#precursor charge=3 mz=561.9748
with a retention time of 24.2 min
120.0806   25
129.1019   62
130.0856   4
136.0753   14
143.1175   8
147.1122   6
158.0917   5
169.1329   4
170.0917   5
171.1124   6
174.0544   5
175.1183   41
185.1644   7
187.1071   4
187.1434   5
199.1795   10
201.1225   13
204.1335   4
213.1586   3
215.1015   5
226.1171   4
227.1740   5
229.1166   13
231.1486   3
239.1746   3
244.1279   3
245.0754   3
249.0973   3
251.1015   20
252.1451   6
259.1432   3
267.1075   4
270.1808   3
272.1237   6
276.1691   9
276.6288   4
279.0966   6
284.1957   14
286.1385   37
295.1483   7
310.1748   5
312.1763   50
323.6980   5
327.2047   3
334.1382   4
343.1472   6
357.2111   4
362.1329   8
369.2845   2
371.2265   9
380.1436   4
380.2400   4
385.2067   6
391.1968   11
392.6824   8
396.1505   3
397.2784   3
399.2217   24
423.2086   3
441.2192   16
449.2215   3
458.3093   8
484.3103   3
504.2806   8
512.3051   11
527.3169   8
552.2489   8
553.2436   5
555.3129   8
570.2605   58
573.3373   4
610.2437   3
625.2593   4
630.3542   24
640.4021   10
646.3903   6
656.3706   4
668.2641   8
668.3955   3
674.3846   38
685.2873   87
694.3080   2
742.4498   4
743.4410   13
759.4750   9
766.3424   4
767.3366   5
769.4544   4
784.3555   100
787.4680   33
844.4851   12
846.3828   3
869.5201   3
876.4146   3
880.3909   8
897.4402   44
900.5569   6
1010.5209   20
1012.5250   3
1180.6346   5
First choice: FKDLGLLIVDEEHR 99%
Formula: C76H122N20O23; Calculated monoisotopic mass: 1682.8992 Da; Mass error: +2.0 ppm
Peak annotations: 175.1183 [y1], 312.1763 [y2], 441.2192 [y3], 570.2605 [y4], 685.2873 [y5], 343.1472 [y5^2], 784.3555 [y6], 392.6824 [y6^2], 897.4402 [y7], 449.2215 [y7^2], 1010.5209 [y8], 1180.6346 [y10], 276.1691 [b2], 391.1968 [b3], 504.2806 [b4], 674.3846 [b6], 787.4680 [b7], 900.5569 [b8], 158.0917 [y1-NH3], 295.1483 [y2-NH3], 423.2086 [y3-H2O], 552.2489 [y4-H2O], 276.6288 [y4-H2O^2], 668.2641 [y5-NH3], 334.1382 [y5-H2O^2], 766.3424 [y6-H2O], 259.1432 [b2-NH3], 244.1279 [b4-NH3^2], 656.3706 [b6-H2O], 769.4544 [b7-H2O], 646.3903 [a6], 759.4750 [a7], 143.1175 [LG-CO internal], 171.1124 [LG internal], 185.1644 [IV-CO internal], 187.1071 [VD-CO internal], 199.1795 [LL-CO internal], 201.1225 [DL-CO internal], 213.1586 [IV internal], 215.1015 [VD internal], 227.1740 [LL internal], 229.1166 [DL internal], 245.0754 [DE internal], 249.0973 [EH-H2O internal], 267.1075 [EH internal], 284.1957 [LGL internal], 286.1385 [DLG internal], 357.2111 [KDL internal], 396.1505 [EEH internal], 397.2784 [LGLL internal], 399.2217 [DLGL internal], 120.0806 [imm F]

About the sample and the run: The enzyme used for digestion was trypsin. Spectra were acquired by HCD fragmentation.